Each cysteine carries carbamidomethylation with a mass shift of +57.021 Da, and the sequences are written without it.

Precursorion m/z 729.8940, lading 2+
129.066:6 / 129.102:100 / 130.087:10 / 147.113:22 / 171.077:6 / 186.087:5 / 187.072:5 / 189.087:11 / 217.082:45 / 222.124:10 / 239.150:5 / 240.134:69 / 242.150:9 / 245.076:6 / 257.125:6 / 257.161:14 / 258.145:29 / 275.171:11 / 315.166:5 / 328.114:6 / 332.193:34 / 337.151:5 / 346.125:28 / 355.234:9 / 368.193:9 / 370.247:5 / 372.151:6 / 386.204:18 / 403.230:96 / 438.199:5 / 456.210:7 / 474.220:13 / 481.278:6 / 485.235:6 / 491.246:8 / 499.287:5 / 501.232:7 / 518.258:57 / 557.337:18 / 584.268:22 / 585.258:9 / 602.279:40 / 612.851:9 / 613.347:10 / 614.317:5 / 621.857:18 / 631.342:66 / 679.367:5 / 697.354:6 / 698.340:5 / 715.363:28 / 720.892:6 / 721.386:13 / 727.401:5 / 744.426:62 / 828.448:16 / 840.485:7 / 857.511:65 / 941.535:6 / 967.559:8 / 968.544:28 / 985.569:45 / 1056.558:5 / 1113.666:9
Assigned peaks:
129.10: y1-18
403.23: y4
631.34: y6
857.51: y8
744.43: y7
518.26: y5
217.08: b2
985.57: y9
602.28: b5
332.19: y3
258.15: y2-17
715.36: b6
968.54: y9-17
346.13: b3
584.27: b5-18
147.11: y1
557.34: y10^2+
621.86: y11^2+
386.20: y4-17
828.45: b7
257.16: y2-18
721.39: parent-17^2+
474.22: b4
275.17: y2
189.09: a2
130.09: y1-17
613.35: y11-17^2+
585.26: b5-17
612.85: y11-18^2+
355.23: int(QLI)
242.15: int(QL)
1113.67: y10
967.56: y9-18
456.21: b4-18
501.23: y5-17
840.49: y8-17
941.54: b8
372.15: int(DAGQ)
697.35: b6-18
257.13: int(AGQ)
720.89: parent-18^2+
129.07: int(AG)
245.08: int(DE)
328.11: b3-18
614.32: y6-17
315.17: y3-17
1056.56: b9
187.07: int(DA)
679.37: y12^2+
499.29: int(EKQL)
727.40: y7-17
186.09: int(GQ)
370.25: int(KQL)
698.34: b6-17
Shortlist:
1) TDEKQLIIDAGQK (99%)
PTMs: none
Molecular formula: C62H107N17O23
Calculated monoisotopic mass: 1457.7726 Da
Explained intensity: 90%
Observed mass: 1457.773 Da

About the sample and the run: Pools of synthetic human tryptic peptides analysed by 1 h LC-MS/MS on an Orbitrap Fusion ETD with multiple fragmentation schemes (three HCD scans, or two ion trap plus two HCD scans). Sample details: run type: standard. Frag. method: HCD. The sample consists of synthetic peptides.